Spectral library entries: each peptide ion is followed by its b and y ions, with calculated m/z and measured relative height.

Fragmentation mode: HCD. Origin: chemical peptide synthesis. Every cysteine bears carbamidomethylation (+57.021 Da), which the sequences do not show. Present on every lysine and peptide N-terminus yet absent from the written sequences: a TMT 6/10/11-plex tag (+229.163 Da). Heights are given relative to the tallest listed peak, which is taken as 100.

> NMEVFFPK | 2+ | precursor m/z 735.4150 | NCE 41
344.213 43 b1
376.276 25 y1
473.328 100 y2
475.254 24 b2
604.296 89 b3
620.397 18 y3
703.365 55 b4
767.465 10 y4
850.433 41 b5
866.534 4 y5
995.576 2 y6
997.501 10 b6

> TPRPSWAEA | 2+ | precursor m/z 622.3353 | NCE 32
219.098 5 y2
290.135 4 y3
331.218 37 b1
384.732 7 b5^2
476.214 2 y4
477.772 7 b6^2
513.290 20 b7^2
577.811 100 b8^2
584.372 10 b3
660.299 9 y6
913.453 31 y8
1025.573 4 b7

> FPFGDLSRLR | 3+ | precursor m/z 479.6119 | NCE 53
175.119 44 y1
222.656 1 y3^2
266.172 3 y4^2
288.203 14 y2
322.714 14 y5^2
377.239 100 b1
474.291 2 b2
482.272 1 y8^2
530.799 1 y9^2
531.336 1 y4
621.360 1 b3
644.420 2 y5
793.408 2 b5

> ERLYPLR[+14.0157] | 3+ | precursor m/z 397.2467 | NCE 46
189.135 100 y1
200.139 2 y3^2
258.161 40 b2^2
302.219 15 y2
314.703 7 b3^2
359.213 28 b1
396.234 4 b4^2
399.271 38 y3
515.314 2 b2
562.335 10 y4
675.419 5 y5

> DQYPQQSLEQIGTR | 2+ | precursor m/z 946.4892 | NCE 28
175.119 14 y1
276.167 2 y2
333.188 17 y3
345.197 57 b1
446.272 9 y4
473.256 54 b2
574.331 27 y5
628.833 5 y11^2
636.319 100 b3
703.373 6 y6
710.365 3 y12^2
733.372 3 b4
816.457 6 y7
861.430 8 b5
903.489 13 y8
989.489 11 b6
1031.548 5 y9
1076.521 5 b7
1159.607 3 y10
1256.659 55 y11
1318.648 9 b9
1419.723 8 y12
1547.781 8 y13
1559.790 2 b11

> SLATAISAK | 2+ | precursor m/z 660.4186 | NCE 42
317.202 100 b1
376.276 62 y1
430.286 79 b2
447.313 38 y2
501.323 67 b3
502.321 12 y8^2
534.345 77 y3
602.371 69 b4
647.429 30 y4
673.408 79 b5
718.466 25 y5
786.492 30 b6
819.514 22 y6
873.524 17 b7
890.551 20 y7
944.561 4 b8
1003.635 7 y8

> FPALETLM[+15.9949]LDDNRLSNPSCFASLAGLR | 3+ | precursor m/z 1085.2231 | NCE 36
175.119 24 y1
288.203 2 y2
345.224 4 y3
377.239 92 b1
416.262 6 y4
474.291 4 b2
529.346 4 y5
545.328 12 b3
616.378 4 y6
658.413 14 b4
687.415 4 y7
787.455 16 b5
824.933 2 y15^2
834.483 4 y8
881.456 2 b13^2
881.954 100 y16^2
888.503 14 b6
939.468 44 y17^2
994.514 6 y9
996.981 6 y18^2
1001.587 12 b7
1038.535 4 b16^2
1053.523 14 y19^2
1081.546 6 y10
1130.578 2 b18^2
1148.622 4 b8
1178.599 30 y11
1292.642 6 y12
1376.733 2 b10
1379.674 10 y13
1390.689 2 y25^2
1439.215 8 y26^2
1491.760 4 b11
1492.758 10 y14
1762.902 2 y16

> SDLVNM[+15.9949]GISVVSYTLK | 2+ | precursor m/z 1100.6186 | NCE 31
317.202 17 b1
376.276 84 y1
432.229 100 b2
489.360 34 y2
545.313 58 b3
590.407 47 y3
644.382 90 b4
753.471 25 y4
758.425 46 b5
840.503 70 y5
905.460 18 b6
939.571 41 y6
962.481 14 b7
1038.640 17 y7
1075.566 22 b8
1125.672 48 y8
1162.598 7 b9
1238.756 7 y9
1261.666 9 b10
1295.777 17 y10
1360.734 10 b11
1556.856 7 y12